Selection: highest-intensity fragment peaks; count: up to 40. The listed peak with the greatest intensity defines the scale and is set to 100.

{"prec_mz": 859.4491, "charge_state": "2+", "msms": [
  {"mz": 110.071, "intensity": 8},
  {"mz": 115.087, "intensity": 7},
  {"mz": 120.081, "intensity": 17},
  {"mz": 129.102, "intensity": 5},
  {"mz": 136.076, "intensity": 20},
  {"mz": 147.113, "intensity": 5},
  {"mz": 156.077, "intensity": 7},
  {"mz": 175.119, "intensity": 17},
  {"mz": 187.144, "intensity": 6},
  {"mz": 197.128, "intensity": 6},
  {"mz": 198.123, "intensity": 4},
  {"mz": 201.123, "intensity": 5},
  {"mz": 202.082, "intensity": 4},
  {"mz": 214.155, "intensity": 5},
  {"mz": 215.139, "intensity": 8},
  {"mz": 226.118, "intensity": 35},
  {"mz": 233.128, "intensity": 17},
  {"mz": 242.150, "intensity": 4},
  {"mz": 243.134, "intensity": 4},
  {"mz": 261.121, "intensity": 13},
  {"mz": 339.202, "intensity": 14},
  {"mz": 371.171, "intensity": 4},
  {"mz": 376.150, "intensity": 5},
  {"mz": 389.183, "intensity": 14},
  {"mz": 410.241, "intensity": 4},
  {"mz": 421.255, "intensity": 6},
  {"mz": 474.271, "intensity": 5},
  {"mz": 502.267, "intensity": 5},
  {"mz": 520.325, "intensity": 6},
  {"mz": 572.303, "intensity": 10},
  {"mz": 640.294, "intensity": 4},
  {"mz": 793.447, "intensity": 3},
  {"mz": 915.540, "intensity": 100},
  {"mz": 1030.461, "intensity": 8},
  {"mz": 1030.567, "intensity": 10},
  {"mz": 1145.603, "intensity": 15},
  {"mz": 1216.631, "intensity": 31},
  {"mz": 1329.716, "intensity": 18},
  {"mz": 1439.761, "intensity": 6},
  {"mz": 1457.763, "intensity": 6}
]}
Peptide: YPQLADDPANIVFVR 99%
Chemical formula: C79H120N20O23
Cleavages seen: 9 of 14
Precursor neutral mass: 1716.884 Da
Residues whose order the peaks leave open: Y1-P2, P8-I11, F13-V14
Identified fragments: {"175.119": "y1 +R", "421.255": "y3 +FV", "520.325": "y4 +V", "915.540": "y8", "1030.567": "y9 +D", "1145.603": "y10 +D", "1216.631": "y11 +A", "1329.716": "y12 +L", "1457.763": "y13 +Q", "261.121": "b2 +YP", "389.183": "b3 +Q", "502.267": "b4 +L", "1439.761": "y13-H2O", "371.171": "b3-H2O", "233.128": "a2", "474.271": "a4", "198.123": "internal PQ-CO", "214.155": "internal QL-CO", "226.118": "internal PQ", "242.150": "internal QL", "339.202": "internal PQL", "410.241": "internal PQLA", "640.294": "internal PQLADD", "120.081": "imm F", "136.076": "imm Y"}

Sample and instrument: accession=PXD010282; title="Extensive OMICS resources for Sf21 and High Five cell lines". Species in the dataset: Spodoptera frugiperda and Trichoplusia ni. Sample details: strain: Sf21; material: cells; extract: tryptic peptides, high pH reversed-phase prefractionated; method: MaxQuant Andromeda peak list, HCD FTMS. Proteins were digested with trypsin. Fragment peaks have been charge-reduced to 1+ wherever their charge could be determined.